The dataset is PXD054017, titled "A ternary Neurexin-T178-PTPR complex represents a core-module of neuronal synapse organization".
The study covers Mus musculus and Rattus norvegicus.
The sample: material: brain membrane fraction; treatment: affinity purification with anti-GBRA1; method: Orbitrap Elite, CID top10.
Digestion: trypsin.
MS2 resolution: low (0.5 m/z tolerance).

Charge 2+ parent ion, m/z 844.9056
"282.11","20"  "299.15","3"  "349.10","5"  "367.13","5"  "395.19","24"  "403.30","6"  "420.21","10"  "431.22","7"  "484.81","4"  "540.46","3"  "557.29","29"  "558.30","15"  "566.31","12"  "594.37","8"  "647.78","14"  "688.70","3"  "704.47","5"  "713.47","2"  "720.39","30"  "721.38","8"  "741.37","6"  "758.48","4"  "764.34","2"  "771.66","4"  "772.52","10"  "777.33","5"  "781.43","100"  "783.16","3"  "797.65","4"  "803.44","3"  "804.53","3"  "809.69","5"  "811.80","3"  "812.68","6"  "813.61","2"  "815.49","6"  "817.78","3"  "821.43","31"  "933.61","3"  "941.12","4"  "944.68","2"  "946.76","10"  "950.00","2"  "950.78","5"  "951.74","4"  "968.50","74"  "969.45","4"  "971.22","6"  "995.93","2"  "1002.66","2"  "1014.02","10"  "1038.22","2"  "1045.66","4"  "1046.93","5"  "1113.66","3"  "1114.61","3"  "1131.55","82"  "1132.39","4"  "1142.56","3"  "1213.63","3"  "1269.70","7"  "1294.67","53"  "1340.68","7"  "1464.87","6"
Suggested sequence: [+27.9949]-VPGLYYFTYHASSR
Reliability: probable
PTMs: formylation on the N-terminus | Chemical formula: C80H109N19O22 | Precursor mass error: -1.7 ppm | Share of listed intensity explained: 76% | Backbone bonds with an ion: 10 of 13 | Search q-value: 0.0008 | Neutral mass: 1687.797 Da | Residues the ladder does not order: P2-G3, S12-R14
Matched peaks: 349.10 = y3, 420.21 = y4, 557.29 = y5, 720.39 = y6, 821.43 = y7, 968.50 = y8, 484.81 = y8^2+, 1131.55 = y9, 566.31 = y9^2+, 1294.67 = y10, 647.78 = y10^2+, 781.43 = y13^2+, 282.11 = b3, 395.19 = b4, 558.30 = b5, 721.38 = b6, 1269.70 = b10, 1340.68 = b11, 403.30 = y4-17, 803.44 = y7-18, 772.52 = y13-18^2+, 1132.39 = y9 M+1